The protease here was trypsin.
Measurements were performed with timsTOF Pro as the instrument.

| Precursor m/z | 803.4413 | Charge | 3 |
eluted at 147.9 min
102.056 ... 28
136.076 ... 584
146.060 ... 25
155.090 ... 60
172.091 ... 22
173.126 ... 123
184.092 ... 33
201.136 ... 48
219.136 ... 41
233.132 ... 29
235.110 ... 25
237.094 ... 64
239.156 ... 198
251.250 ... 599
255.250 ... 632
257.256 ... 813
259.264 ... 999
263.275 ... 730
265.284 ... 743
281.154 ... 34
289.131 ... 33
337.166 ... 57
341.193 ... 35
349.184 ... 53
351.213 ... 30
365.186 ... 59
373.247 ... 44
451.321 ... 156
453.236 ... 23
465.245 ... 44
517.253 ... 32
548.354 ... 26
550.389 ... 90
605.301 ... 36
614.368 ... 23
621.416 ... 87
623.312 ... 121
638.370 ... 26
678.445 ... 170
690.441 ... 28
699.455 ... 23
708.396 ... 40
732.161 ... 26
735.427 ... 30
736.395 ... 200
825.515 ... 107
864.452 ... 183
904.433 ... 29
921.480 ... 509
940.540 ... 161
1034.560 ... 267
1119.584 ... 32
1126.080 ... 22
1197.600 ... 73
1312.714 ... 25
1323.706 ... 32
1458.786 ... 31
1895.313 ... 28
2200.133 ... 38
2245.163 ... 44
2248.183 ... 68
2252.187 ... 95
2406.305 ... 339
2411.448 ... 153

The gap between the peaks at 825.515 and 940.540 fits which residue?
The spacing of 115.025 matches aspartate (D), whose residue mass is 115.027.

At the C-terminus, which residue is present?
Lysine, written K.

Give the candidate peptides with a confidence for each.
(+304.21)-C(+57.02)GTLQGLYATVDFGAVK(+304.21) (prob. 99%)

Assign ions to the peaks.
136.08 is imm(Y), 451.32 is y_1, 465.25 is b_1, 550.39 is y_2, 605.30 is b_3-H2O, 621.42 is y_3, 623.31 is b_3, 678.45 is y_4, 735.43 is y_11-H2O^2, 736.40 is b_4, 825.52 is y_5, 864.45 is b_5, 921.48 is b_6, 940.54 is y_6, 1034.56 is b_7